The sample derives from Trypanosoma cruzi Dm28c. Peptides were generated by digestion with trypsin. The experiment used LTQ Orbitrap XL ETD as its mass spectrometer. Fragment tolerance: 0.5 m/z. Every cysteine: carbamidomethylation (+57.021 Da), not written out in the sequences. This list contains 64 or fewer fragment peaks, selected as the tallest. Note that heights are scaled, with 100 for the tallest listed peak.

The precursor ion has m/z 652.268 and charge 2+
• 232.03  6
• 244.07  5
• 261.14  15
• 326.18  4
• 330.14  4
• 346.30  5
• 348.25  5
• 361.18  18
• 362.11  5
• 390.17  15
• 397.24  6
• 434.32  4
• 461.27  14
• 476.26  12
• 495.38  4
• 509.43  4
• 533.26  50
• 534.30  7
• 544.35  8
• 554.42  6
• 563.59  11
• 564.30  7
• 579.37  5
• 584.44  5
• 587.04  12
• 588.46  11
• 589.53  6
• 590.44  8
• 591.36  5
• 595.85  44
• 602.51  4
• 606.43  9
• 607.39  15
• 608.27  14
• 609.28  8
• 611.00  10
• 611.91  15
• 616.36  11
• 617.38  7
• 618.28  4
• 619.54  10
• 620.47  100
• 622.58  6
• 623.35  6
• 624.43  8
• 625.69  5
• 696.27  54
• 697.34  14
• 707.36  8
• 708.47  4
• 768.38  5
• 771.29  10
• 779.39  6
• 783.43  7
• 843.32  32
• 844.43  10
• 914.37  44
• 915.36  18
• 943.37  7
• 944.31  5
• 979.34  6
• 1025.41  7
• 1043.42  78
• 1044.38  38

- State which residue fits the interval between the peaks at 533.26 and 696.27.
  The spacing of 163.01 matches tyrosine (Y), whose residue mass is 163.06.

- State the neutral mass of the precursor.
  It is 1302.521 Da, since (m/z − 1.00728) × 2 gives that value.

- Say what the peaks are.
  y9 at 1043.42, y6 at 696.27, y5 at 533.26, y8 at 914.37, y10++ at 595.85, y9 M+1 at 1044.38, y7 at 843.32, y8 M+1 at 915.36, y3 at 361.18, b2 at 261.14, b3 at 390.17, b4 at 461.27, y6 M+1 at 697.34, b5 at 608.27, y4 at 476.26, b6 at 771.29, y7 M+1 at 844.43, y9-H2O at 1025.41, b8 at 943.37, y5 M+1 at 534.30, y2 at 232.03

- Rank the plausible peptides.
  LM(ox)EAM(ox)YGDEGR
Probability: 99%

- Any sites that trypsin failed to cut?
  Count: 0.

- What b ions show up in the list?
  b2, b3, b4, b5, b6 and b8.